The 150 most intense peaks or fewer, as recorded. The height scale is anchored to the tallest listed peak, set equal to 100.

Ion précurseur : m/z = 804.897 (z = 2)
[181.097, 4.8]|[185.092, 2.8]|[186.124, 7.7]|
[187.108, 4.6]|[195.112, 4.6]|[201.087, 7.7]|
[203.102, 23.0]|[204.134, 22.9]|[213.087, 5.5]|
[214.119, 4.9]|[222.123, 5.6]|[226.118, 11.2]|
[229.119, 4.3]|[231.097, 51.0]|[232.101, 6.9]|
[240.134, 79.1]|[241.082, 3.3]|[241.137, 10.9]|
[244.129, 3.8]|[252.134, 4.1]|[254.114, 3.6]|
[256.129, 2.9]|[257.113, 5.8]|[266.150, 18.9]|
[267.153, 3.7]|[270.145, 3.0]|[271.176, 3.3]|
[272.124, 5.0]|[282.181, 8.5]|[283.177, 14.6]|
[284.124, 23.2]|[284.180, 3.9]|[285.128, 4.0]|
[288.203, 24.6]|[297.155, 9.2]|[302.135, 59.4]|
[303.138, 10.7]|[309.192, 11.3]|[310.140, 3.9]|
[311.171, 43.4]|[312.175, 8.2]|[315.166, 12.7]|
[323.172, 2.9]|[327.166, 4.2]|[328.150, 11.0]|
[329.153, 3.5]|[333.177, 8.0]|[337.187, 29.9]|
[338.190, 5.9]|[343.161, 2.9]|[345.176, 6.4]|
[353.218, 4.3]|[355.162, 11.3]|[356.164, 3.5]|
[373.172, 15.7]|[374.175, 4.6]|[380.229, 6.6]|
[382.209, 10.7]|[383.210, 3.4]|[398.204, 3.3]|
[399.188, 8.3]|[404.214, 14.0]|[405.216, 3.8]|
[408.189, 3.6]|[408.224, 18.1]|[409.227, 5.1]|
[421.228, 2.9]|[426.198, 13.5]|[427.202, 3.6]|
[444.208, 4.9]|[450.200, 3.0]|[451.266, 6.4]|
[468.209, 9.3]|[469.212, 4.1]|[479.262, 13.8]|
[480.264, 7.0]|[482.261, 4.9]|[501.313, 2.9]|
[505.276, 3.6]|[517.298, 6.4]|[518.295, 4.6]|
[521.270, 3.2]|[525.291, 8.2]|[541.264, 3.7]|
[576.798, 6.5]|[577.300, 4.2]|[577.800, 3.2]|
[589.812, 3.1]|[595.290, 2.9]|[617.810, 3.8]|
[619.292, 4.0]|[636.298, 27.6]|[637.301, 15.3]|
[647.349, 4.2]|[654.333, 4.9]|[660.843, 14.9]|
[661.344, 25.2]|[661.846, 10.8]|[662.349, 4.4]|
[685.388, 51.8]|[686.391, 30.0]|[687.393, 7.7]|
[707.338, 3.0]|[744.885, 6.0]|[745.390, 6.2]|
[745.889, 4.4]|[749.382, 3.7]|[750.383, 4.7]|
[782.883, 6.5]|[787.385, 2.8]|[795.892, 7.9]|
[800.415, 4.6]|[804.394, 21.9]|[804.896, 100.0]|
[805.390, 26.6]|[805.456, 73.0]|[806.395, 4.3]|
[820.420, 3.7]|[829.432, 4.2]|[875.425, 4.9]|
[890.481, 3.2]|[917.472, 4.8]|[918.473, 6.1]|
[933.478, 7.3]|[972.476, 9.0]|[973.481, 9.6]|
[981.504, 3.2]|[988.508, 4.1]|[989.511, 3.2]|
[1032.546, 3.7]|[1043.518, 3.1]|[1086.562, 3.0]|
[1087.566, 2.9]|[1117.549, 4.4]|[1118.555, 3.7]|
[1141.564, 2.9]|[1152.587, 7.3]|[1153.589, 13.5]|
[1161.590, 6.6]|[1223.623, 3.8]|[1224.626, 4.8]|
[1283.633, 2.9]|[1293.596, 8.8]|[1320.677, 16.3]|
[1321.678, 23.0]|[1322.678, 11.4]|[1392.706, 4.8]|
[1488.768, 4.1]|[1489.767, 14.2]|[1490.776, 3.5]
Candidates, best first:
- ATEEEVREFTEIR, probability 90%
Modifications: none
Calculated monoisotopic mass: 1607.7791 Da
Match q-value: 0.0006
Order taken from the database: A1-E3, V6-F9, T10-E11, I12-R13
Fragment ions: 804.896 -> prec++; 302.135 -> b3; 288.203 -> y2; 284.124 -> b3-H2O; 303.138 -> b3 isotope; 525.291 -> y8++; 795.892 -> prec-H2O++; 933.478 -> y7-NH3; 1161.590 -> y9-NH3; 654.333 -> y10++; 518.295 -> y4; 647.349 -> y5-H2O; 285.128 -> b3-H2O isotope; 1032.546 -> y8-NH3; 271.176 -> y2-NH3; 589.812 -> y9++

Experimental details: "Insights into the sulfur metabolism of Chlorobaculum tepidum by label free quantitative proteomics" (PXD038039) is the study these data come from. Sampled organism(s): Chlorobaculum tepidum TLS. Sample conditions: material: whole cell lysate; time: 20 hours post incubation. The peptides come from proteins digested with trypsin. Tandem mass spectra were obtained by HCD.